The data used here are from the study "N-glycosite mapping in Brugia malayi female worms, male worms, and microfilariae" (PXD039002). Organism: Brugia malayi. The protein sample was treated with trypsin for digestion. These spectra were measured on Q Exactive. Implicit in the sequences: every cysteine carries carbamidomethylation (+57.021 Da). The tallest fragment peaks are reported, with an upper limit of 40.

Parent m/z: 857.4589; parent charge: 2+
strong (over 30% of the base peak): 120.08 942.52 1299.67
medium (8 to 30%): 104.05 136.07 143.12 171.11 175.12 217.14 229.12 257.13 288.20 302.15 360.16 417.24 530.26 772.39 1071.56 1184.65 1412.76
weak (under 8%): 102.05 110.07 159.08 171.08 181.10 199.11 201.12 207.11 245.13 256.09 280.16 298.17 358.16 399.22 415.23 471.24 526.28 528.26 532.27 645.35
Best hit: AVMIDLEPTVIDEIR
Probability: 99%
Molecular formula: C75H128N18O25S
Precursor error: +0.8 ppm
Explained intensity: 84%
Bonds covered: 11 of 14
Order not shown by the fragments: A1-V2, P8-V10
Peak labels:
m/z 102.05: immonium E
m/z 104.05: immonium M
m/z 143.12: a2
m/z 171.11: b2
m/z 175.12: y1
m/z 181.10: internal PT-18
m/z 199.11: internal PT
m/z 201.12: internal TV
m/z 217.14: internal MI-28
m/z 229.12: internal ID
m/z 245.13: internal MI
m/z 280.16: internal PTV-18
m/z 288.20: y2
m/z 298.17: internal PTV
m/z 302.15: b3
m/z 358.16: internal DLE
m/z 360.16: internal MID
m/z 415.23: b4
m/z 417.24: y3
m/z 471.24: internal IDLE
m/z 526.28: internal PTVID
m/z 530.26: b5
m/z 532.27: y4
m/z 645.35: y5
m/z 772.39: b7
m/z 942.52: y8
m/z 1071.56: y9
m/z 1184.65: y10
m/z 1299.67: y11
m/z 1412.76: y12